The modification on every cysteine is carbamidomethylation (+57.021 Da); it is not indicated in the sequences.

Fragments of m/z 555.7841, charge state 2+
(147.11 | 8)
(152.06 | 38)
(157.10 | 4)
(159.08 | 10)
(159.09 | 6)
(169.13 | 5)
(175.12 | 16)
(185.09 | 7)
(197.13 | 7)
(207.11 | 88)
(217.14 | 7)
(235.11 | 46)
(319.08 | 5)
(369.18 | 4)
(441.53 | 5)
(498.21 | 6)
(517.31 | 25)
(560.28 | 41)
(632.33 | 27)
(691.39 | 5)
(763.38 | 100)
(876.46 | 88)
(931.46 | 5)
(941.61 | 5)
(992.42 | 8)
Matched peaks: y1 at 175.12, a2 at 207.11, b2 at 235.11, y4 at 517.31, y5 at 632.33, y6 at 763.38, y7 at 876.46
Best match: AYIMDQITR (99%)
Elemental formula: C48H79N13O15S
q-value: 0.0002
Source protein: Exportin-7 (xpo-7, Q18476)
Neutral mass: 1109.554 Da
Order not shown by the fragments: A1-Y2, Q6-T8

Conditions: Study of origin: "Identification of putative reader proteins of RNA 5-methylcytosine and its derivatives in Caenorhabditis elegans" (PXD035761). Sample: Caenorhabditis elegans. The sample: material: whole worm lysate, RNA bait pulldown; time: gravid adult; medium: NGM plates with E. coli HB101. Digest: trypsin. MS used: Q Exactive. Fragment peaks have been charge-reduced to 1+ wherever their charge could be determined.